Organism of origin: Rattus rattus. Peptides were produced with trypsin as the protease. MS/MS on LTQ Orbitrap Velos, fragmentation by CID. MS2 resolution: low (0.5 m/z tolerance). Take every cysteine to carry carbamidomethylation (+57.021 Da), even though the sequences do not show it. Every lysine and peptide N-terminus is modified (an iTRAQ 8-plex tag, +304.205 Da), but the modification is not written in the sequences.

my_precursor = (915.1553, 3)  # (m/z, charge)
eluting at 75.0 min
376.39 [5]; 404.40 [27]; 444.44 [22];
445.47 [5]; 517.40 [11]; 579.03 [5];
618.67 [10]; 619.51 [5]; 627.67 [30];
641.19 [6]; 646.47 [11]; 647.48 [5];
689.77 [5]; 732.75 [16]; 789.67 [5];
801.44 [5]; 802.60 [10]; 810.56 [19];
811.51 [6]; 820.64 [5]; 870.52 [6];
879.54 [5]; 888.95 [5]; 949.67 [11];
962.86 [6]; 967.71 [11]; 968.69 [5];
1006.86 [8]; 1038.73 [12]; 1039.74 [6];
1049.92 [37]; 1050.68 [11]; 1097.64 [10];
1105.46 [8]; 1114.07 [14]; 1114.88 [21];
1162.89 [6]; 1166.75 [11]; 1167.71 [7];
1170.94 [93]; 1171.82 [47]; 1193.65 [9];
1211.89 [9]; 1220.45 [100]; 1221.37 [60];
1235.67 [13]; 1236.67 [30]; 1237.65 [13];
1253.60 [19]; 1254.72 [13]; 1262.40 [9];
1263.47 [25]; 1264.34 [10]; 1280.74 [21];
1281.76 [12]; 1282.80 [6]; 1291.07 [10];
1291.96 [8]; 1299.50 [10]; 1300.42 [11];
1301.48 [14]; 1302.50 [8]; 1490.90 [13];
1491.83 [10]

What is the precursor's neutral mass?
The expression (m/z − 1.00728) × 3 evaluates to 2742.444 Da.

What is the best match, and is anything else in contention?
VLESSFAQNPLPPEEELDRLR, 99%

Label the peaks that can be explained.
444.44 [y3] | 801.44 [y6] | 579.03 [y9^2] | 1253.60 [y10] | 627.67 [y10^2] | 732.75 [y12^2] | 789.67 [y13^2] | 888.95 [y15^2] | 1049.92 [y18^2] | 1114.07 [y19^2] | 1170.94 [y20^2] | 404.40 [b1] | 517.40 [b2] | 646.47 [b3] | 820.64 [b5] | 967.71 [b6] | 1038.73 [b7] | 1166.75 [b8] | 1280.74 [b9] | 1490.90 [b11] | 1235.67 [y10-18] | 1236.67 [y10-17] | 802.60 [b5-18] | 949.67 [b6-18] | 376.39 [a1] | 445.47 [y3 M+1] | 647.48 [b3 M+1] | 968.69 [b6 M+1] | 1039.74 [b7 M+1] | 1167.71 [b8 M+1] | 1237.65 [y10-17 M+1] | 1254.72 [y10 M+1] | 1281.76 [b9 M+1] | 1491.83 [b11 M+1]